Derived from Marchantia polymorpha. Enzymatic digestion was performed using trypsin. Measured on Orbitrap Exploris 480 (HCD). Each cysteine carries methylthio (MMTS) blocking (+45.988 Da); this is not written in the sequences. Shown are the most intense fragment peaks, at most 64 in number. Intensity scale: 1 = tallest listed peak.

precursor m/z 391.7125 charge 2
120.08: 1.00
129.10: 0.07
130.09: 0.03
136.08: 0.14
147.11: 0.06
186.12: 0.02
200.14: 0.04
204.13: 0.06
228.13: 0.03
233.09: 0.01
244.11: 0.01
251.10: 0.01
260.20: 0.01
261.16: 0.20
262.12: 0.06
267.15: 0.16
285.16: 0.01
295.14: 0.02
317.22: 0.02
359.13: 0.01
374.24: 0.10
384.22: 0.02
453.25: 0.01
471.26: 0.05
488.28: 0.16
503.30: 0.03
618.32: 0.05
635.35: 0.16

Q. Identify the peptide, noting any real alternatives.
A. FFNLGGK
ID confidence: 99%

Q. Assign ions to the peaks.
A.
imm(F): 120.08
y1-18: 129.10
y1-17: 130.09
y1: 147.11
y2-18: 186.12
internal-NL-28: 200.14
y2: 204.13
internal-NL: 228.13
y3: 261.16
internal-FN: 262.12
a2: 267.15
internal-NLG: 285.16
b2: 295.14
y4: 374.24
y5-17: 471.26
y5: 488.28
y6-17: 618.32
y6: 635.35

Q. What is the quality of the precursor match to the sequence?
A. Theoretical m/z 391.7134; mass error -2.3 ppm.

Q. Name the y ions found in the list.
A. y1, y2, y3, y4, y5 and y6.

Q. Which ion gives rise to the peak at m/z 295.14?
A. The ion b2 gives the peak at m/z 295.14; it corresponds to the first 2 residues (FF), charge 1+.